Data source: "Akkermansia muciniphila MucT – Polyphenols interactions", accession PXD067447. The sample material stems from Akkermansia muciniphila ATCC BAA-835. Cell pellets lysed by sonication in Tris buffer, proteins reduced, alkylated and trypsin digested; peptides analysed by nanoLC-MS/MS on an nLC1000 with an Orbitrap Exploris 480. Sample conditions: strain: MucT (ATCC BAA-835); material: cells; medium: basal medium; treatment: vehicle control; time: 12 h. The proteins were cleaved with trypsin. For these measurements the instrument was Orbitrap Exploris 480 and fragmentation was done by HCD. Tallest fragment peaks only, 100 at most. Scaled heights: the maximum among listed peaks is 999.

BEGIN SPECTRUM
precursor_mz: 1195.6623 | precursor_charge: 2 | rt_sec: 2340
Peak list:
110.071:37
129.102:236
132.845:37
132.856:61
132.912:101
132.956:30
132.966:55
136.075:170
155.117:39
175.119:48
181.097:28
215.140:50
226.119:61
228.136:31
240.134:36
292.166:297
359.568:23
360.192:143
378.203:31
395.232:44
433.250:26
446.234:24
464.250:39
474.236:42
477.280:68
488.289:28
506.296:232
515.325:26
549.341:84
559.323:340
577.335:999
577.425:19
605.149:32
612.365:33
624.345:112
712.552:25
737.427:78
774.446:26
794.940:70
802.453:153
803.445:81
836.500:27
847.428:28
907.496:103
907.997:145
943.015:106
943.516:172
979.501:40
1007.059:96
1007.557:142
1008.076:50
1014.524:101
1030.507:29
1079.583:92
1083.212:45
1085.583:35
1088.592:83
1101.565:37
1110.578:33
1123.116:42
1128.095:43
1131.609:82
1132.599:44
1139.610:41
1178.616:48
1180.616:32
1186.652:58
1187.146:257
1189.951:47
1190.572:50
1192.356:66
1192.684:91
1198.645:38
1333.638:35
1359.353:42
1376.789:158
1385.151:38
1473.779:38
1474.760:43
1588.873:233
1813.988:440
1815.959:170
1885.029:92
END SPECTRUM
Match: LTYKAPQPDAIINEVIFSSRK, confident, 99%
Molecular formula: C109H176N28O32
Mass error: +4.0 ppm
Matched intensity: 74%
Backbone bonds with an ion: 12 of 20
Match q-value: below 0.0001
Source protein: Hyalurononglucosaminidase (Amuc_0052, B2ULA9)
Taxon: Akkermansia muciniphila
Annotation: 477.28 (y4), 624.35 (y5), 737.43 (y6), 836.50 (y7), 1079.58 (y9), 1192.68 (y10), 1376.79 (y12), 1588.87 (y14), 794.94 (y14 2+), 1813.99 (y16), 907.50 (y16 2+), 1885.03 (y17), 943.02 (y17 2+), 1007.06 (y18 2+), 1088.59 (y19 2+), 215.14 (b2), 378.20 (b3), 506.30 (b4), 577.34 (b5), 802.45 (b7), 1014.52 (b9), 1198.65 (b11), 129.10 (y1-H2O), 360.19 (b3-H2O), 488.29 (b4-H2O), 559.32 (b5-H2O), 549.34 (a5), 1186.65 (p-H2O 2+), 1187.15 (p-NH3 2+), 226.12 (int(PQ)), 228.14 (int(IN)), 292.17 (int(YK)), 464.25 (int(TYKA)), 136.08 (Imm-Y), 908.00 (y16 2+ iso1), 943.52 (y17 2+ iso1), 1007.56 (y18 2+ iso1)